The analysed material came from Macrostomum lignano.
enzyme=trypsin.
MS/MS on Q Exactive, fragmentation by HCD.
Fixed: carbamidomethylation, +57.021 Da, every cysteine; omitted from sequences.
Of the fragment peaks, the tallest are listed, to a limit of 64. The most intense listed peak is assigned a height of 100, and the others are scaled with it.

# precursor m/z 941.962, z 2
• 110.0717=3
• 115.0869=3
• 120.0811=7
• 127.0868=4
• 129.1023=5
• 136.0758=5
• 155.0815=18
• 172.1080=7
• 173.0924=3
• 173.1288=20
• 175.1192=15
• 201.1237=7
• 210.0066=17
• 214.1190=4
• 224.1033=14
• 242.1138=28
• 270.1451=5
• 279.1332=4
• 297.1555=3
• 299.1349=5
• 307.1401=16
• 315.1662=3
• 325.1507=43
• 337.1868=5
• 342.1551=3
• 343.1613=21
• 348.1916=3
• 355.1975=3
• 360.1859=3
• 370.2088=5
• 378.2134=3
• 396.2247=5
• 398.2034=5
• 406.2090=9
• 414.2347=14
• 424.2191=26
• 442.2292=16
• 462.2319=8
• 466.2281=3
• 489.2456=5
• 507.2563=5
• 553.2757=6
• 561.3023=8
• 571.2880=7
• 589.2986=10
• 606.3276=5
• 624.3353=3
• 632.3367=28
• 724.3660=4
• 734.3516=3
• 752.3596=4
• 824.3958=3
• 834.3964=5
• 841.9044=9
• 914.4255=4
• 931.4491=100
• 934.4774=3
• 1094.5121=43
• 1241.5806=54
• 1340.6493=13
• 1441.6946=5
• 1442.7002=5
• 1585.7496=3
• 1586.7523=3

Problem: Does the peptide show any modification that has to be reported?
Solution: None to report.

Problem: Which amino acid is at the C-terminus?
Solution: Arginine [R].

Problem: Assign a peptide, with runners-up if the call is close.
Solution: SLPGSTVFYPSDAVSAER
Confidence: 99%
Other contenders: none

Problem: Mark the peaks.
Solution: 120.0811 -> Imm-F; 127.0868 -> int. PG-CO; 136.0758 -> Imm-Y; 155.0815 -> int. PG; 173.1288 -> a2; 175.1192 -> y1; 201.1237 -> b2; 224.1033 -> int. PGS-H2O; 242.1138 -> int. PGS; 337.1868 -> b4-H2O; 343.1613 -> int. PGST; 348.1916 -> int. TVF; 355.1975 -> b4; 414.2347 -> a5; 424.2191 -> b5-H2O; 442.2292 -> b5; 462.2319 -> y4; 466.2281 -> y9^2+; 561.3023 -> y5; 589.2986 -> int. PGSTVF; 624.3353 -> b7-H2O; 632.3367 -> y6; 834.3964 -> y8; 841.9044 -> y16^2+; 914.4255 -> y9-NH3; 931.4491 -> y9; 1094.5121 -> y10; 1241.5806 -> y11; 1340.6493 -> y12; 1441.6946 -> y13; 1442.7002 -> y13 iso1; 1585.7496 -> y15; 1586.7523 -> y15 iso1